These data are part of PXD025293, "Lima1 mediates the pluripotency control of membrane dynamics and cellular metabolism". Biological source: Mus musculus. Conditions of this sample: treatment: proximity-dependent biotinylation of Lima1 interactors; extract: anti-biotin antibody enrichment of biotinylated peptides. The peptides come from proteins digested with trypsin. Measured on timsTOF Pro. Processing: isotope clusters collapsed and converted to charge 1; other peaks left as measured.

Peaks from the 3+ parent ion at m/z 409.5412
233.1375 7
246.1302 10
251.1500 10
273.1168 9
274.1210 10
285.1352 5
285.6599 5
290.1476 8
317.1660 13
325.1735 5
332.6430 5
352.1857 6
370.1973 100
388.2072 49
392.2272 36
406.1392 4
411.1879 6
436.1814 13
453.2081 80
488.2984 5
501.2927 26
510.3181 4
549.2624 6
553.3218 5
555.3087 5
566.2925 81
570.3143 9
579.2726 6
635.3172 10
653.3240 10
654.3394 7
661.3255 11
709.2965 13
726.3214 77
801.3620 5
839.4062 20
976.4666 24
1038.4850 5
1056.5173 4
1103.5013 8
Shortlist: {"HLHLC[+57.0215]IYDR": "99%"}
Theoretical neutral mass: 1225.6026 Da
Matched intensity: 75%
Backbone bonds with an ion: 6 of 8
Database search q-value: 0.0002
Taxon: Mus musculus
Precursor neutral mass: 1225.602 Da
Annotated peaks:
290.1476,y2
453.2081,y3
566.2925,y4
726.3214,y5
839.4062,y6
976.4666,y7
251.1500,b2
388.2072,b3
501.2927,b4
661.3255,b5
273.1168,y2-NH3
436.1814,y3-NH3
549.2624,y4-NH3
709.2965,y5-NH3
233.1375,b2-H2O
370.1973,b3-H2O
274.1210,internal LC[+57.0215]